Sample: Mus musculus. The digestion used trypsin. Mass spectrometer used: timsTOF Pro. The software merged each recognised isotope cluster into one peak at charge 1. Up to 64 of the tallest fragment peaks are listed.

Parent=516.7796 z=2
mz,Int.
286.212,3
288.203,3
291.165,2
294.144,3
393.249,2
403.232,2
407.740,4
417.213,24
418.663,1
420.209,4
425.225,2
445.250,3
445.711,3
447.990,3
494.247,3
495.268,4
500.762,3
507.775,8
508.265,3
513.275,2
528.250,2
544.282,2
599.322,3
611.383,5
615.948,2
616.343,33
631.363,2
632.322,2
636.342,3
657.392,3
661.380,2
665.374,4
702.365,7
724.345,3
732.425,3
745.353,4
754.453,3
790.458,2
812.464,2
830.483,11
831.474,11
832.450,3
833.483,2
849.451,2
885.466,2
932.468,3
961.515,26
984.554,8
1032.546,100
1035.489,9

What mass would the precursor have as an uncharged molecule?
1031.545 Da, from (m/z − 1.00728) × 2.

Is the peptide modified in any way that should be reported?
Yes. What should be reported: hydroxyisobutyrylation on K3.

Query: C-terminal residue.
The residue is arginine (R).

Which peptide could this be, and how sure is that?
AMK(+86.04)VNDLR (high, 90%)

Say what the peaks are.
288.203 -> y2 | 403.232 -> y3 | 616.343 -> y5 | 830.483 -> y6 | 961.515 -> y7 | 417.213 -> b3 | 745.353 -> b6 | 599.322 -> y5-NH3 | 812.464 -> y6-H2O | 507.775 -> precursor-H2O++ | 508.265 -> precursor-NH3++ | 1032.546 -> precursor | 445.250 -> internal MK(+86.04)V

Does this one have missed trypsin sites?
No, none.

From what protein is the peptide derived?
Cell division cycle and apoptosis regulator protein 1 (Ccar1, Q8CH18), residues 635 to 642.